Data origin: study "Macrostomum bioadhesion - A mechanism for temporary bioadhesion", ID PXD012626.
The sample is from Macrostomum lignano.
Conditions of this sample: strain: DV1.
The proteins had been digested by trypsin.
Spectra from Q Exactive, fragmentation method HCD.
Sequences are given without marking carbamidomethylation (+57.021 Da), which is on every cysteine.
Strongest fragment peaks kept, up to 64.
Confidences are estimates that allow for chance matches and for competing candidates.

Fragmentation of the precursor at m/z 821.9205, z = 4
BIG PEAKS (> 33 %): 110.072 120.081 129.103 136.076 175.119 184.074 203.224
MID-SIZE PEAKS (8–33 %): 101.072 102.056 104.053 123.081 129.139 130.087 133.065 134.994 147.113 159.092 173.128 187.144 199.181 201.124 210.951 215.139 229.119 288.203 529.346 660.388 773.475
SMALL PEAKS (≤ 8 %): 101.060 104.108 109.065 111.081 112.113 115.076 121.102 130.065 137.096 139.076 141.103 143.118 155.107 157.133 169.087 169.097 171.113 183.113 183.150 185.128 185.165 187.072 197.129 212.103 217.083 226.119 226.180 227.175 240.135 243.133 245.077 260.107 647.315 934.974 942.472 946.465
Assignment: KAFDNAIADLDEIGEDSYKDSTLIMQLLR
Confidence: probable, 90%
PTMs: none
Molecular formula: C143H230N36O50S
Theoretical neutral mass: 3283.6282 Da
Share of listed intensity explained: 30%
Bond coverage: 8 of 28
Measured neutral mass: 3283.653 Da
Residues whose order the peaks leave open: K1-A6, I7-D9, L10-I13, G14-L23, Q26-L27
Peak identities: y1 175.119 | y2 288.203 | y4 529.346 | y5 660.388 | y6 773.475 | y16^2 934.974 | b6 647.315 | b9 946.465 | b2-NH3 183.113 | imm(Q) 101.072 | imm(E) 102.056 | imm(M) 104.053 | imm(F) 120.081 | imm(Y) 136.076